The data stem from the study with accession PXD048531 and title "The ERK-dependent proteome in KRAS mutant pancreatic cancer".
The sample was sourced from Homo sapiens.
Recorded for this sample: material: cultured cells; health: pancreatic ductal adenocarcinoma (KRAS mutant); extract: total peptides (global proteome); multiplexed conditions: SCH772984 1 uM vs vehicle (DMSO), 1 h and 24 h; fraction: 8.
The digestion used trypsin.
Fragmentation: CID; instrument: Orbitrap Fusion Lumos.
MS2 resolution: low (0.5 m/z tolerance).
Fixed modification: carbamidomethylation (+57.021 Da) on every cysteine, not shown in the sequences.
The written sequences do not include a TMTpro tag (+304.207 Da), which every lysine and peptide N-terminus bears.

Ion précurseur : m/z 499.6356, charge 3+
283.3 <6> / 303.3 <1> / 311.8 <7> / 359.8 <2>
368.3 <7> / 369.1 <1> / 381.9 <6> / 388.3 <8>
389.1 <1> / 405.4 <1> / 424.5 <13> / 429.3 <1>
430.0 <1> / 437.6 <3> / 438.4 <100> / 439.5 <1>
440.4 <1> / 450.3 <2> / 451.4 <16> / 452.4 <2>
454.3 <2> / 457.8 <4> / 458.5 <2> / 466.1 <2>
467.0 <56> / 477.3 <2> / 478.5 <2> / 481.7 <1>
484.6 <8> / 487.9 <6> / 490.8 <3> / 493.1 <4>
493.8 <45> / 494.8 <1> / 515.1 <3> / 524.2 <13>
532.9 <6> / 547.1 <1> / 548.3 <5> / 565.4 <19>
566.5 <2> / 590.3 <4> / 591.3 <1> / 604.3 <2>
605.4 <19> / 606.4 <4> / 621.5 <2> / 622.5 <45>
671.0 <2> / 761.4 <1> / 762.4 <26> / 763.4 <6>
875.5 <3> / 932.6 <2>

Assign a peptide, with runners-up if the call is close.
TALGDIGNK, probability 99%

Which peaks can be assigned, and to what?
451.4 [y1 +K], 565.4 [y2 +N], 283.3 [y2^2], 622.5 [y3 +G], 311.8 [y3^2], 368.3 [y4^2 +I], 590.3 [b3 +TAL], 762.4 [b5 +GD], 381.9 [b5^2], 875.5 [b6 +I], 438.4 [b6^2], 932.6 [b7 +G], 467.0 [b7^2], 524.2 [b8^2 +N], 548.3 [y2-NH3], 605.4 [y3-NH3], 457.8 [b7-H2O^2], 493.8 [p-H2O^3], 452.4 [y1+i], 566.5 [y2+i], 591.3 [b3+i], 606.4 [y3-NH3+i], 763.4 [b5+i]

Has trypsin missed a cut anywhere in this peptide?
No site was missed.

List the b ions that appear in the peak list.
b3, b5, b6, b7 and b8.

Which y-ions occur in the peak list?
y1, y2, y3 and y4.

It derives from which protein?
G2/mitotic-specific cyclin-B1 (CCNB1, P14635), residues 43 to 51.